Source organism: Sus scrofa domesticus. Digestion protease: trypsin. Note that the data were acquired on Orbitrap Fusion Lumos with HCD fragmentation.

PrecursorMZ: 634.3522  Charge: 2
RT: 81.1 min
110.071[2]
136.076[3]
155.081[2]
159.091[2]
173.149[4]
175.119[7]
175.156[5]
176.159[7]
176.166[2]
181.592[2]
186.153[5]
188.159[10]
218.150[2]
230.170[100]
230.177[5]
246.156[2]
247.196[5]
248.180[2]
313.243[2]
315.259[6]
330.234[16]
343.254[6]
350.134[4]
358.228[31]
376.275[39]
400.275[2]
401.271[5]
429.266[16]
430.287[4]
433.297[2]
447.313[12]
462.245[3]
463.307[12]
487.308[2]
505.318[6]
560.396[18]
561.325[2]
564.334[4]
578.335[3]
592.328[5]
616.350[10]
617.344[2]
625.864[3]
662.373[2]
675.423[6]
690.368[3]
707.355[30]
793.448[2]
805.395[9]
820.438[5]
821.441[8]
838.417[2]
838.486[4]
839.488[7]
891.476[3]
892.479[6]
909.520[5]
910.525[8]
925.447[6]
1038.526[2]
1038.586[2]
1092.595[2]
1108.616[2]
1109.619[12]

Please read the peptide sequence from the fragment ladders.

The precursor at m/z 634.3522 with charge 2+ has a neutral mass of 1266.690 Da.

In the y series, reading runs from the C-terminus and begins at water plus a proton (19.018):
y1 376.275: +357.257 = K(+229.16)
y2 463.307: +87.032 = S
y3 578.335: +115.028 = D
y5 838.417: +260.082 = perhaps E + M (order unknown)
y6 925.447: +87.030 = S
Spacing between the final y ion and MH+: 342.25 = L/I with the terminal +229.16

For the b series, read from the N-terminus and start from a proton (1.007):
b1 343.254: +342.247 = L/I with the terminal +229.16
b2 430.287: +87.033 = S
b3 561.325: +131.038 = M
b4 690.368: +129.043 = E
b5 805.395: +115.027 = D
Final b -> MH+ less water: 444.29 = perhaps K(+229.16) + S (order unknown)

Sequence matched: (tmt)-LSMEDSK(tmt) (theoretical mass 1266.690 Da). The steps do not tell L from I, so the letters chosen there are not shown by the ladders.

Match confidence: high
Identified fragments: 230.170 cleaved tag, 315.259 a1+, 343.254 b1+, 376.275 y1+, 430.287 b2+, 463.307 y2+, 561.325 b3+, 578.335 y3+, 662.373 a4+, 690.368 b4+, 805.395 b5+, 838.417 y5+, 925.447 y6+
Probably co-isolated: (tmt)-QAYDLAK(tmt), charge 2, m/z 633.88; its peaks: 429.266 b2+, 447.313 y2+, 560.396 y3+, 592.328 b3+, 675.423 y4+, 707.355 b4+, 820.438 b5+, 838.486 y5+, 891.476 b6+, 909.520 y6+